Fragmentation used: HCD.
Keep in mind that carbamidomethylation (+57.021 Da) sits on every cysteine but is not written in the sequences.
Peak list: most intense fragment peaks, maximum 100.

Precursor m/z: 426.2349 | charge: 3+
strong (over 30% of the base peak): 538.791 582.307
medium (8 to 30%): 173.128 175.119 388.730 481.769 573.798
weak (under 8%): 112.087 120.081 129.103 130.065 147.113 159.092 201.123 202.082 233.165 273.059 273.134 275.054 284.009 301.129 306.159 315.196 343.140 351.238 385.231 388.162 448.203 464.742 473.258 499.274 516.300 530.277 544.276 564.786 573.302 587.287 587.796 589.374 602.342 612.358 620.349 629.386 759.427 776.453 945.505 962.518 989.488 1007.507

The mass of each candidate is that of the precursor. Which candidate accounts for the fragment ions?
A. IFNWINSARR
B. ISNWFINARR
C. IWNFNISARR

Choice B (ISNWFINARR).

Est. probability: 99%
Matched peaks: 112.087 (R-17 immonium) | 120.081 (F immonium) | 159.092 (W immonium) | 173.128 (a2) | 175.119 (y1) | 201.123 (b2) | 202.082 (SN internal) | 273.134 (NW-28 internal) | 301.129 (NW internal) | 315.196 (y5(2+)) | 385.231 (y3-17) | 388.162 (SNW internal) | 388.730 (y6(2+)) | 473.258 (y7-17(2+)) | 481.769 (y7(2+)) | 499.274 (y4-17) | 516.300 (y4) | 530.277 (y8-17(2+)) | 538.791 (y8(2+)) | 573.302 (y9-18(2+)) | 573.798 (y9-17(2+)) | 582.307 (y9(2+)) | 612.358 (y5-17) | 629.386 (y5) | 759.427 (y6-17) | 776.453 (y6) | 945.505 (y7-17)